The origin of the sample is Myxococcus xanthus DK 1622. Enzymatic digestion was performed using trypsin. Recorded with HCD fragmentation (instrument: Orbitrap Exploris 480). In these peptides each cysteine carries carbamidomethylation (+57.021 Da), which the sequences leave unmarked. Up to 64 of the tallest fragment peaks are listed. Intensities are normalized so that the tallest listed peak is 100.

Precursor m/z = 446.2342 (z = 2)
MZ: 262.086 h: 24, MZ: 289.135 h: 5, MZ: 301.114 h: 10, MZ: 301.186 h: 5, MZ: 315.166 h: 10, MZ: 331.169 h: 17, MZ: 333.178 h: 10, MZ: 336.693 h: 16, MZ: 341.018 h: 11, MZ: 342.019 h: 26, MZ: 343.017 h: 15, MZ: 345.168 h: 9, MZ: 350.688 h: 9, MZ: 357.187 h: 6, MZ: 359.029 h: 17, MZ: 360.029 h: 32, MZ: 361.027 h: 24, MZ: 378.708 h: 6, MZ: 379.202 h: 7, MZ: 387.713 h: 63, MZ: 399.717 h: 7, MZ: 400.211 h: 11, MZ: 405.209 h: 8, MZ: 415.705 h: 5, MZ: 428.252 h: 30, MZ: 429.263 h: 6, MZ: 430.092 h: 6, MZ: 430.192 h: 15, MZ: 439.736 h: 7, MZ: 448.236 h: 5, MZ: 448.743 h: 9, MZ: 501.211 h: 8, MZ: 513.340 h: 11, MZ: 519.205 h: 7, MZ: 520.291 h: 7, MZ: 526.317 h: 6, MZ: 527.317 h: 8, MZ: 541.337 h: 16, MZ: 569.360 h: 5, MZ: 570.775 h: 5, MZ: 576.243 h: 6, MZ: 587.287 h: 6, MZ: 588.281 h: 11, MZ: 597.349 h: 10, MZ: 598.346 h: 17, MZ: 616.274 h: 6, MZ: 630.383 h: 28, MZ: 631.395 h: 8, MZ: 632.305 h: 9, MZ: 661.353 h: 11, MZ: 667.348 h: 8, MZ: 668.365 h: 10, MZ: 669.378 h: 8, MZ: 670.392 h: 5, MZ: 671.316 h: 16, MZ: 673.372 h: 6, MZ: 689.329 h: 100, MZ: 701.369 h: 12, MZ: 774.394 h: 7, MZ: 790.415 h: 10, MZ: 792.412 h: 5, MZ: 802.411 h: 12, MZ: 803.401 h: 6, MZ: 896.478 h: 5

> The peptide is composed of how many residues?
Length: 8 residues.

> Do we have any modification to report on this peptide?
None to report.

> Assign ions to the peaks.
630.383: y6 | 790.415: y7 | 262.086: b2 | 632.305: b5 | 689.329: b6 | 345.168: b6++ | 802.411: b7 | 501.211: b4-H2O | 671.316: b6-H2O | 428.252: int. KELG

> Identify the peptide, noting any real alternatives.
1) TCKELGIA - 98%

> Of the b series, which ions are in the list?
b2, b5, b6 and b7.

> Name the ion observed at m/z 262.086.
The peak at m/z 262.086 comes from b2, that is, the first 2 residues (TC), charge 1+.